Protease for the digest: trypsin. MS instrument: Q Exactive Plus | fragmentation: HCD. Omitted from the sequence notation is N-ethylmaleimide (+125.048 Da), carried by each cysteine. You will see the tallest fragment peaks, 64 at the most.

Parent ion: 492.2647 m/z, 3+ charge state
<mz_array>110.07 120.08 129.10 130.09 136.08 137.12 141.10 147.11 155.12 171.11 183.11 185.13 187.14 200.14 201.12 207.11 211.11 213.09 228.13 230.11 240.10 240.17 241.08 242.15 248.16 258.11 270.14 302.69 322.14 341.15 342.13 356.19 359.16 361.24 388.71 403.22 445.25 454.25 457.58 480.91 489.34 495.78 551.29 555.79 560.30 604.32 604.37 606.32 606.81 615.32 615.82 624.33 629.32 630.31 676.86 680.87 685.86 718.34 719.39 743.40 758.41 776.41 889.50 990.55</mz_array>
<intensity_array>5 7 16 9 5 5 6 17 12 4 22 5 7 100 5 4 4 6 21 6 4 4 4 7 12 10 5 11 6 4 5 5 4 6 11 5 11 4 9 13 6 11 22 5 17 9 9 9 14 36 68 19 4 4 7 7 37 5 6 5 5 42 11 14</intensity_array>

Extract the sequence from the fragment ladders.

A neutral mass of 1473.772 Da follows from the precursor at m/z 492.2647 with charge 3+.

We read the y series from the C-terminus, starting from water plus a proton (19.018):
y1 147.11: +128.09 = K
y2 248.16: +101.05 = T
y3 361.24: +113.08 = L/I
y4 489.34: +128.10 = K
y5 604.37: +115.03 = D
y6 719.39: +115.02 = D
y7 776.41: +57.02 = G
y8 889.50: +113.09 = L/I
y9 990.55: +101.05 = T
Final y -> MH+: 484.23 = a gap that this step does not resolve

Starting from a proton (1.007), the b series reads from the N-terminus:
b2 228.13: +227.12 = a mass that would fit A + R, or L/I + N, or Q + V
b3 356.19: +128.06 = Q

Across the two ladders, b 356.19 to the complement of y 990.55: 129.05 = E

From these steps alone: [227.12]QETLGDDKLTK. I and L are not distinguished.

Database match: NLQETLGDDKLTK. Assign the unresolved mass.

Gap 227.12 -> NL (227.127)
Its calculated mass is 1473.767 Da, and the precursor gives 1473.772.

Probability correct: 99%
Explained peaks:
a2 200.14
y11-NH3 2+ 615.82
y7 776.41
y11-H2O 2+ 615.32
y10-H2O 2+ 551.29
b2 228.13
y11 2+ 624.33
y10 2+ 560.30
y1 147.11
y1-H2O 129.10
y9 990.55
y2 248.16
y9 2+ 495.78
y8 889.50
y5 2+ 302.69
y8 2+ 445.25
y7 2+ 388.71
int QE 258.11
y1-NH3 130.09
y5 604.37
int LQ 242.15
y12 2+ 680.87
y6 719.39
y4 489.34
y3 361.24
int QE-CO 230.11
y7-H2O 758.41
b3 356.19
int LG 171.11
int QET 359.16
int QE-H2O 240.10
b2-NH3 211.11
int QET-H2O 341.15